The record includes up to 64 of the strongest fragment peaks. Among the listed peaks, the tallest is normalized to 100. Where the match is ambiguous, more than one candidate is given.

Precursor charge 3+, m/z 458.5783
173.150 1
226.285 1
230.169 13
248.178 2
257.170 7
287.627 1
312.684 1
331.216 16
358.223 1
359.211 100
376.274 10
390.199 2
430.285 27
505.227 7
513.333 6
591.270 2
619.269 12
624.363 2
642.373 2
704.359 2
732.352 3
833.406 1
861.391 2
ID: (tmt)-C(cam)DNLEHK(tmt)
Assignment confidence: 99%
Modifications: a TMT 6/10/11-plex tag on the N-terminus, carbamidomethylation on C1 and a TMT 6/10/11-plex tag on K7; Chemical formula: C52[13C]8H98N14[15N]2O18S; Calculated mass: 1372.7175 Da; Intensity explained: 32%; Bond coverage: 6 of 6; Source protein: BRCA1-associated protein (BRAP, Q7Z569); Protein positions: 452-458; Observed mass: 1372.713 Da
Fragment matches: cleaved tag at 230.169, y2^2 at 257.170, y3-H2O^2 at 312.684, y1 at 376.274, b1 at 390.199, b2 at 505.227, y2 at 513.333, a3 at 591.270, b3 at 619.269, y3-H2O at 624.363, y3 at 642.373, a4 at 704.359, b4 at 732.352, b5 at 861.391

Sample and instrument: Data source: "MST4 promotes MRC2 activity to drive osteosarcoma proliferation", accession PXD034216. The material is from Homo sapiens. Cell pellets lysed in SDT buffer, FASP trypsin digestion, TMT 6-plex labelling, high-pH reverse-phase fractionation, nanoLC C18 separation, Orbitrap data-dependent top10 HCD acquisition in positive mode. The sample: strain: SaOS-2; material: osteosarcoma cells; tmt mix: MST4 overexpression and empty vector control, three replicates each. Cleaved with trypsin. Mass spectrometer: Orbitrap Fusion. Fragmentation method: HCD.